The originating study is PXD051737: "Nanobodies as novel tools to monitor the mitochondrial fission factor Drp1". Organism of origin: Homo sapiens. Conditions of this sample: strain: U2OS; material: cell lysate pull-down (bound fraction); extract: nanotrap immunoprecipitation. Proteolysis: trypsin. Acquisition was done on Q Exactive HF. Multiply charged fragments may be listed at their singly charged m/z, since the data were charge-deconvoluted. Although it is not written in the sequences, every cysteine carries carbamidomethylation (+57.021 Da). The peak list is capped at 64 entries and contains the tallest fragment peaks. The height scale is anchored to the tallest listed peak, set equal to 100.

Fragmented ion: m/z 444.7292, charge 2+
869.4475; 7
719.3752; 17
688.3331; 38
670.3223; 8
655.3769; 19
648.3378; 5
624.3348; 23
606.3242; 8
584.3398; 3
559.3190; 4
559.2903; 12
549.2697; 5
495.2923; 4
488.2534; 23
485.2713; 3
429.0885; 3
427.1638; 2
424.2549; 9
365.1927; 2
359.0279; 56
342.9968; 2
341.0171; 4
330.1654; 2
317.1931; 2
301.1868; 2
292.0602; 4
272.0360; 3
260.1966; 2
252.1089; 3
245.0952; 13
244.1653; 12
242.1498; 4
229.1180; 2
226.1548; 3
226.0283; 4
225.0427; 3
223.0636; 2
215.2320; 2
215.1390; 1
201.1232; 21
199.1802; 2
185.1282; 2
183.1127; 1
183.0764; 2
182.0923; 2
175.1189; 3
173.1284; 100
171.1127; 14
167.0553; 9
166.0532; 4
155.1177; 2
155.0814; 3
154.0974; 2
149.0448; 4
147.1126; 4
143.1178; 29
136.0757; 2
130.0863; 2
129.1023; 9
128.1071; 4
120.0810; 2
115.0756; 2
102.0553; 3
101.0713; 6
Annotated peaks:
ion	m/z
y1 +K	147.1126
y2 +P	244.1653
y4 +PM[+15.9949]	488.2534
y5 +A	559.2903
y6 +E	688.3331
b2 +TV	201.1232
b3 +E	330.1654
y1-H2O	129.1023
y1-NH3	130.0863
y2-H2O	226.1548
y4-CH4SO	424.2549
y5-CH4SO	495.2923
y6-CH4SO	624.3348
y6-H2O	670.3223
b2-H2O	183.1127
a2	173.1284
VE internal	229.1180
PM[+15.9949] internal	245.0952
immonium E	102.0553
Top hit: TVEAPM[+15.9949]PK (prob. 98%)
Mods: oxidation on M6
Theoretical neutral mass: 887.4423 Da
Error: +1.8 ppm
Explained intensity: 52%
Backbone bonds with an ion: 5 of 7
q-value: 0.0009
Protein: Heat shock protein beta-1 (HSPB1, P04792)
Location: 164-171
Precursor neutral mass: 887.444 Da
Termini: one end was not made by the enzyme